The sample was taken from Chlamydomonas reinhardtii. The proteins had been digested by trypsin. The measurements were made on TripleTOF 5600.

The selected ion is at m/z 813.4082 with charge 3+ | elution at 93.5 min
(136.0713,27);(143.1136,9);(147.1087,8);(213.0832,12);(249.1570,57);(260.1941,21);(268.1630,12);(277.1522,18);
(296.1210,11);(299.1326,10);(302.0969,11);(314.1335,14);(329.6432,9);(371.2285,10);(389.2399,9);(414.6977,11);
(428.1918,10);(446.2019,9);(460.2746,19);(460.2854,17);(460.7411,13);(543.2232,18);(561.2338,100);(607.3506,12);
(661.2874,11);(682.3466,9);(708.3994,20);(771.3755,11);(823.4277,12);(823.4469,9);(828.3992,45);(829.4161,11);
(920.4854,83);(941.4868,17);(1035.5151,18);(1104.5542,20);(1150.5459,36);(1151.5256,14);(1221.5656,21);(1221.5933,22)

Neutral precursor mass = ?
It is 2437.203 Da, since (m/z − 1.00728) × 3 gives that value.

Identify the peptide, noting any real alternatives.
LYPGGSFDPLGLADDPDTFAELK [99%]

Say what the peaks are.
a2: 249.1570
y2: 260.1941
b2: 277.1522
y3-H2O: 371.2285
y3: 389.2399
y4: 460.2746
y8++: 460.7411
int(PGGSFD): 561.2338
y5: 607.3506
int(PDTFAE): 661.2874
y6: 708.3994
y7: 823.4277
y8: 920.4854
y9: 1035.5151
b11: 1104.5542
y10: 1150.5459
y11: 1221.5656

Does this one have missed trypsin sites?
Missed sites: 0.